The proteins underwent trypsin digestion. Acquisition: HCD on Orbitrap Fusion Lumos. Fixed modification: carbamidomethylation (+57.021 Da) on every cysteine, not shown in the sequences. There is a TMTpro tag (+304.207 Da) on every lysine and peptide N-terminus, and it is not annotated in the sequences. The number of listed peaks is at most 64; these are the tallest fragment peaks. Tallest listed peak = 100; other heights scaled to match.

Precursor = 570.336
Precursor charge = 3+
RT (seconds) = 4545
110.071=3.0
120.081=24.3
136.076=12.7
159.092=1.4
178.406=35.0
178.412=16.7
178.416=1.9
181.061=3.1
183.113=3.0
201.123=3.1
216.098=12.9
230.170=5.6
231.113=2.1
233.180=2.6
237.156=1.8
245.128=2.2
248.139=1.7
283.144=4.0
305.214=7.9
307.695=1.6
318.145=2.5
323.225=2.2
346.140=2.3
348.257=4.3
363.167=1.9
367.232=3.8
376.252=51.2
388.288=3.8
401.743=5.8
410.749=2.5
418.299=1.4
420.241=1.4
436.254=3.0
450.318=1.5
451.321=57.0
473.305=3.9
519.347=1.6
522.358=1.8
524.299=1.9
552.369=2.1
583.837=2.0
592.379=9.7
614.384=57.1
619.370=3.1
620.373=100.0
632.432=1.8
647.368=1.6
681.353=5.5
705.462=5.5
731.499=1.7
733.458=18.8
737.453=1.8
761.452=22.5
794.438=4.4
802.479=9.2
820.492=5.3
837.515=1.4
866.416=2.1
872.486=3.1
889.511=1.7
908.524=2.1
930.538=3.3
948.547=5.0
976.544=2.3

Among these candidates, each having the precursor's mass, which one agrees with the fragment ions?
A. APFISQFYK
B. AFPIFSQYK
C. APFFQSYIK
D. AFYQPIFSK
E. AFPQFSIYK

The peptide is APFISQFYK (A).

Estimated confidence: confident, 99%
Interpreted peaks:
620.37	b3+
614.38	y2+
451.32	y1+
376.25	b1+
120.08	F immonium
761.45	y3+
733.46	b4+
216.10	internal SQ
136.08	Y immonium
592.38	a3+
802.48	b5-H2O+
305.21	whole tag
705.46	a4+
820.49	b5+
948.55	b6+
348.26	a1+
473.31	b2+
930.54	b6-H2O+
872.49	y4-NH3+
201.12	internal IS
183.11	internal IS-H2O
976.54	y5+
245.13	internal PF
363.17	internal SQF
889.51	y4+
307.70	y2++